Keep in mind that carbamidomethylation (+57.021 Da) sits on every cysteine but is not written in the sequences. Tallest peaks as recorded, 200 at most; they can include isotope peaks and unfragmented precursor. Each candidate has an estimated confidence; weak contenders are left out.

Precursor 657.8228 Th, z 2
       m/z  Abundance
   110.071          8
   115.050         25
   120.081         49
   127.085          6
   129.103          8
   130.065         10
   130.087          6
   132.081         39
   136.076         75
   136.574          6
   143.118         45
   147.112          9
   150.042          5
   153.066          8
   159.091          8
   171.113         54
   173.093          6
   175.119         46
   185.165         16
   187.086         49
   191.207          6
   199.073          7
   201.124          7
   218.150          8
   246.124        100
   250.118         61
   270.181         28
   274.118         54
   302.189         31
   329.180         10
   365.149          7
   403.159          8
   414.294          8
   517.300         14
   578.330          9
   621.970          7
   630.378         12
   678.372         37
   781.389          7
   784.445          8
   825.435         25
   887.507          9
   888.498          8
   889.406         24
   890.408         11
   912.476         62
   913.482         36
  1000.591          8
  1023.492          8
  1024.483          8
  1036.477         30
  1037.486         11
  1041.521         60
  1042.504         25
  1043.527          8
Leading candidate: SWESFTTSLTR [99%]
PTMs: none
Molecular formula: C58H87N15O20
Monoisotopic mass: 1313.6252 Da
Precursor error: +4.5 ppm
Share of listed intensity explained: 40%
Bond coverage: 5 of 10
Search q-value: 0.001
Protein match: Uncharacterized protein (PHATR_46709, B5Y3J3)
Residues: 353-363
Precursor neutral mass: 1313.631 Da
Residues whose order the peaks leave open: S1-W2, T6-T10
Ions assigned: imm. F = 120.081 | imm. W = 159.091 | y1 = 175.119 | a2 = 246.124 | b2 = 274.118 | b3 = 403.159 | y6 = 678.372 | y7 = 825.435 | y8 = 912.476 | y8 13C = 913.482 | y9-H2O = 1023.492 | y9-NH3 = 1024.483 | y9 = 1041.521

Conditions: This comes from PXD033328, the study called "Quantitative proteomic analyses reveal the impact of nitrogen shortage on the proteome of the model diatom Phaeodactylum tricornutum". Species: Phaeodactylum tricornutum. Sample details: strain: Pt1 CCMP2561; material: cells; time: 7 days. The proteins underwent trypsin digestion. Acquired on Q Exactive HF with HCD.